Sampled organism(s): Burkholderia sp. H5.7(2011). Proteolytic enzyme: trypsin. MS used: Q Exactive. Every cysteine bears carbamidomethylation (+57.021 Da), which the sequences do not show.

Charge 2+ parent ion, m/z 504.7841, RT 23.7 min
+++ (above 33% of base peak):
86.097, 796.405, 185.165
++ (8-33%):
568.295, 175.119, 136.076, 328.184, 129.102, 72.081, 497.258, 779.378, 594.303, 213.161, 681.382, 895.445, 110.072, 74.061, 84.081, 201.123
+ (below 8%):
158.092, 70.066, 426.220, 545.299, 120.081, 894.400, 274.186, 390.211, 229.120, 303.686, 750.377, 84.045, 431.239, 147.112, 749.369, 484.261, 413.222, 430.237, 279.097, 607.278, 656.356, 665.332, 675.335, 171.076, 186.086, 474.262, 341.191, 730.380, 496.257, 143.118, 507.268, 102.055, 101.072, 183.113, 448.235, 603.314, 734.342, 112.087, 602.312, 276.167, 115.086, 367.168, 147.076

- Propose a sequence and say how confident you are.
  IVDIAAGHGR
Chance of being right: 99%

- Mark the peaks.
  {"immonium V": 72.081, "immonium L/I": 86.097, "immonium H": 110.072, "immonium R-NH3": 112.087, "y1-NH3": 158.092, "y1": 175.119, "a2": 185.165, "b2": 213.161, "b3": 328.184, "y7++": 341.191, "y4": 426.220, "y9++": 448.235, "y5": 497.258, "y6": 568.295, "y7": 681.382, "y8-NH3": 779.378, "y8": 796.405}
Another precursor seems to contribute: IDNASGQFR, charge 2, m/z 504.25; its peaks: b2 229.120, y4 507.268, y5 594.303, y6 665.332, y8 894.400